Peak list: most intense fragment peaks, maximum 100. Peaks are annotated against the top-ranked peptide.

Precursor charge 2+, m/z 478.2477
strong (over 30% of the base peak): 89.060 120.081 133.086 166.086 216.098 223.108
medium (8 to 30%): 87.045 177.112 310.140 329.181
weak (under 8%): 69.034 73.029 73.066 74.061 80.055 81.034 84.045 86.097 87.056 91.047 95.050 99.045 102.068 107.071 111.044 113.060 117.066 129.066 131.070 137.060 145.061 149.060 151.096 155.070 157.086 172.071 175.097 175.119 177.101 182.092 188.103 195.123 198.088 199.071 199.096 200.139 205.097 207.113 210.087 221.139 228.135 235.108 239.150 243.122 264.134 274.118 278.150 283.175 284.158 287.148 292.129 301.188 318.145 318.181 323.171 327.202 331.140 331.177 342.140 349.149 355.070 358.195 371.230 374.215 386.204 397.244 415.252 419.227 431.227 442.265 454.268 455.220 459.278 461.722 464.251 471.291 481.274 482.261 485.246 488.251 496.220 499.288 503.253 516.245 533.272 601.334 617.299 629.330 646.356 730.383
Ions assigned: 166.086 y1 +F, 223.108 y2 +G, 310.140 y3 +S, 216.098 b2 +TN, 329.181 b3 +I, 442.265 b4 +L, 499.288 b5 +G, 646.356 b6 +F, 205.097 y2-18, 292.129 y3-18, 496.220 y5-18, 198.088 b2-18, 199.071 b2-17, 481.274 b5-18, 482.261 b5-17, 629.330 b6-17, 74.061 a1, 188.103 a2, 301.188 a3, 471.291 a5, 117.066 SG-28 internal, 145.061 SG internal, 200.139 NI-28 internal, 207.113 FS-28 internal, 228.135 NI internal, 235.108 FS internal, 318.181 LGF internal, 349.149 GFSG internal, 86.097 imm L/I, 87.056 imm N, 120.081 imm F
Best candidate: TNILGFSGF
Confidence: 99%
Modifications: none; Termini: one end was not made by the enzyme

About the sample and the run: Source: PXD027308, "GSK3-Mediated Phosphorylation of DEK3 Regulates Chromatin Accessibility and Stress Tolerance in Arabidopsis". Organism: Arabidopsis thaliana. Experimental condition: material: seedling nuclei; time: 10 days old; genotype: DEK3 T313D-GFP (phospho-mimic); treatment: GFP immunoprecipitation; extract: anti-GFP pull-down of cross-linked nuclear extract. The digesting enzyme was trypsin. Mass spectrometer: Q Exactive. Fragmentation method: HCD.